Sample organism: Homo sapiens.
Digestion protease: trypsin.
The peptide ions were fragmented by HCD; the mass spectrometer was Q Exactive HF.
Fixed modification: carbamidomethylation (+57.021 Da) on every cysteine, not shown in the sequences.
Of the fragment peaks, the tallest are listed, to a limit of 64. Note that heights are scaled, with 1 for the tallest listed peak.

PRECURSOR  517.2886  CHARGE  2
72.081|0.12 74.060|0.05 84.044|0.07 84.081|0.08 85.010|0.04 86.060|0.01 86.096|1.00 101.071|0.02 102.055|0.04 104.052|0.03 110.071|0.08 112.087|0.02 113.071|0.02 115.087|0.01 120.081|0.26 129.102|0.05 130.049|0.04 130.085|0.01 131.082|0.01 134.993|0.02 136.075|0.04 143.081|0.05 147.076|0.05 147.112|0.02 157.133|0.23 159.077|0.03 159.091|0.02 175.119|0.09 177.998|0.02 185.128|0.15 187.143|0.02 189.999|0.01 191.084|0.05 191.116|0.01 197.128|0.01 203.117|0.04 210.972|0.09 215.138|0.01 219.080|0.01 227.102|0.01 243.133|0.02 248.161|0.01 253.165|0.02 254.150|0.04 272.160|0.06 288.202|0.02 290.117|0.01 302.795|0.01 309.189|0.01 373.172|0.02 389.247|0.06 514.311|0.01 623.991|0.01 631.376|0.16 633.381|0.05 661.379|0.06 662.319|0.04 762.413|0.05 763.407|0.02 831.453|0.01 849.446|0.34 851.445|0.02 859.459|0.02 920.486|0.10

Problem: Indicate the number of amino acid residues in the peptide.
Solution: 9 residues.

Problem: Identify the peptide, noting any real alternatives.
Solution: LASMLETLR, 99%

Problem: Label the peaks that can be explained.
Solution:
m/z 74.060: immonium T
m/z 84.044: immonium E-H2O
m/z 86.096: immonium L/I
m/z 102.055: immonium E
m/z 104.052: immonium M
m/z 112.087: immonium R-NH3
m/z 131.082: internal AS-CO
m/z 157.133: a2
m/z 159.077: internal AS
m/z 175.119: y1
m/z 185.128: b2
m/z 187.143: internal TL-CO
m/z 191.084: internal SM-CO
m/z 197.128: internal TL-H2O
m/z 215.138: internal TL
m/z 219.080: internal SM
m/z 243.133: internal LE
m/z 254.150: b3-H2O
m/z 272.160: b3
m/z 288.202: y2
m/z 290.117: internal ASM
m/z 389.247: y3
m/z 631.376: y5
m/z 762.413: y6
m/z 849.446: y7
m/z 859.459: b8
m/z 920.486: y8